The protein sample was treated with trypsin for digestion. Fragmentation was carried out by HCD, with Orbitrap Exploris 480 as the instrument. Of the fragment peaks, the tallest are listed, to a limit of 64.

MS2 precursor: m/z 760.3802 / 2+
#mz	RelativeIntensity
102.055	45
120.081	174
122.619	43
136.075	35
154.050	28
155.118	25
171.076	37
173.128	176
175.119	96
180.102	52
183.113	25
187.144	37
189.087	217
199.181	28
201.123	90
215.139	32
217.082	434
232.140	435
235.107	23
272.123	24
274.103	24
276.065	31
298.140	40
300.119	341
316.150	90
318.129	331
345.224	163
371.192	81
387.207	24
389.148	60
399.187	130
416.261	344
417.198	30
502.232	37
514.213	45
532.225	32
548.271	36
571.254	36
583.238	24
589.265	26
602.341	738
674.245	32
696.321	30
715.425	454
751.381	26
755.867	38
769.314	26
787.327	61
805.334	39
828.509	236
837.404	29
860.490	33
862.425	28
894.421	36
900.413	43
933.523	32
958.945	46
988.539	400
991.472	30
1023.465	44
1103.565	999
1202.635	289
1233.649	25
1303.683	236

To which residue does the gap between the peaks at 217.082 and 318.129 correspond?
The difference is 101.047, which corresponds to threonine (T), residue mass 101.048.

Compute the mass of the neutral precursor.
1518.746 Da, i.e. (m/z − 1.00728) × 2.

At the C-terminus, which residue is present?
Arginine (R).

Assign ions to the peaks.
ion	m/z
y9	1103.565
y5	602.341
y6	715.425
y2	232.140
b2	217.082
y8	988.539
y4	416.261
b3-H2O	300.119
b3	318.129
y10	1202.635
y7	828.509
y11	1303.683
a2	189.087
TV-CO internal	173.128
y3	345.224
b4-H2O	399.187
y1	175.119
TV internal	201.123
TVD internal	316.150
b7-H2O	787.327
DC(+57.02)L internal	389.148
imm(E)	102.055
b5-H2O	514.213
b8-H2O	900.413
TVD-H2O internal	298.140
b7	805.334
DC(+57.02)LI internal	502.232
b6-H2O	674.245
b5	532.225
DC(+57.02) internal	276.065
b4	417.198
precursor-H2O²⁺	751.381
TV-H2O internal	183.113
C(+57.02)LI internal	387.207

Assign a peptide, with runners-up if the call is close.
SETVDC(+57.02)LIWAIGR 0.99

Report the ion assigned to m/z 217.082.
The peak at m/z 217.082 is assigned to b2, which represents the first 2 residues (SE), charge 1+.

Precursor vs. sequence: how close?
-2.8 ppm, based on a calculated m/z of 760.3823.

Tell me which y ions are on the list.
y1, y2, y3, y4, y5, y6, y7, y8, y9, y10 and y11.